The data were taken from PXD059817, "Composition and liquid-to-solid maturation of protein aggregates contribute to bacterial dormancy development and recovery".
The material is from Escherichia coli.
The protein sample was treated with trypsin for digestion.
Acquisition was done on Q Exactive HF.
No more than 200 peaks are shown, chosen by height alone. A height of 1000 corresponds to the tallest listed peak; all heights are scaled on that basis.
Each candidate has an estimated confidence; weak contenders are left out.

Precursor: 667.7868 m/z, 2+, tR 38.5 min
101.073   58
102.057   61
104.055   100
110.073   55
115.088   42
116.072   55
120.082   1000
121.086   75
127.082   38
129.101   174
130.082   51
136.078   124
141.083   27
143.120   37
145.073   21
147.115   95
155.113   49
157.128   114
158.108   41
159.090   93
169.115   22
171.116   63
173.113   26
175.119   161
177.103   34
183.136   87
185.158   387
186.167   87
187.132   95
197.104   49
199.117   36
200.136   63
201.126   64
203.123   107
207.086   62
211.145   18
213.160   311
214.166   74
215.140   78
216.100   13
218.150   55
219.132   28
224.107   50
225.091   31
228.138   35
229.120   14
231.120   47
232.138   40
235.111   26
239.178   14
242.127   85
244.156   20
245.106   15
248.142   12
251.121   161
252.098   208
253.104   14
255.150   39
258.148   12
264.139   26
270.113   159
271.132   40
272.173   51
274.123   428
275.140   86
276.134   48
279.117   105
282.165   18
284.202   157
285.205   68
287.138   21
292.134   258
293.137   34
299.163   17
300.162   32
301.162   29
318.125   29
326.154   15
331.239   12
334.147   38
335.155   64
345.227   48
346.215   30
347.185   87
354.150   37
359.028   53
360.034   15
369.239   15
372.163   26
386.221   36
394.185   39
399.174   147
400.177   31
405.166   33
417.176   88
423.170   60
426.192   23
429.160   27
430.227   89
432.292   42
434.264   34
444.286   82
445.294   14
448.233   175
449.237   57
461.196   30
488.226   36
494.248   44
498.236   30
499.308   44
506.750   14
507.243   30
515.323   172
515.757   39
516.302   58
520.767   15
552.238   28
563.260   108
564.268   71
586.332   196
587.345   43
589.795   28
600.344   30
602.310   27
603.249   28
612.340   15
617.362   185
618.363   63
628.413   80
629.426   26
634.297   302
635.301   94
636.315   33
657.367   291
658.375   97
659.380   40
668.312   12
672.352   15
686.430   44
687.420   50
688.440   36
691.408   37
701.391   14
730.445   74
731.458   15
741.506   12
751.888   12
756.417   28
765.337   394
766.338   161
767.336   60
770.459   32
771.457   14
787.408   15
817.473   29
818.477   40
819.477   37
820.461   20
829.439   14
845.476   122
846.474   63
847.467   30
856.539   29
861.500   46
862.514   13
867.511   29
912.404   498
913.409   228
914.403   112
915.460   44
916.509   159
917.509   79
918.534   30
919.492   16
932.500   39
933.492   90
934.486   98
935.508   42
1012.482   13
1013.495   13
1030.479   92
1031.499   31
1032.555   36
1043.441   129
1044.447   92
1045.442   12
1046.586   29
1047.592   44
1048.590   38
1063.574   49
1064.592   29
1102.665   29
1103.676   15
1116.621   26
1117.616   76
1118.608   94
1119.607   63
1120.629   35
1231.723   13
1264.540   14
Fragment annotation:
175.119,y(1)
448.233,y(3)
563.260,y(4)
634.297,y(5)
765.337,y(6)
912.404,y(7)
1043.441,y(8)
423.170,b(4)
318.125,y(2)-NH3
104.055,imm M
120.082,imm F
121.086,imm F M+1
449.237,y(3) M+1
564.268,y(4) M+1
635.301,y(5) M+1
766.338,y(6) M+1
767.336,y(6) M+2
913.409,y(7) M+1
1044.447,y(8) M+1
1045.442,y(8) M+2
Rank 1: GSFMFMADLC[+57.0215]R
Posterior probability: 99%
Other possibilities: none
Modified residues: carbamidomethylation on C10
Calculated mass: 1333.5617 Da
Error: -2.0 ppm
Explained intensity: 27%
Bonds covered: 7 of 10
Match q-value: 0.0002
Protein match: Hypoxanthine phosphoribosyltransferase (hpt, P0A9M2)
Measured neutral mass: 1333.559 Da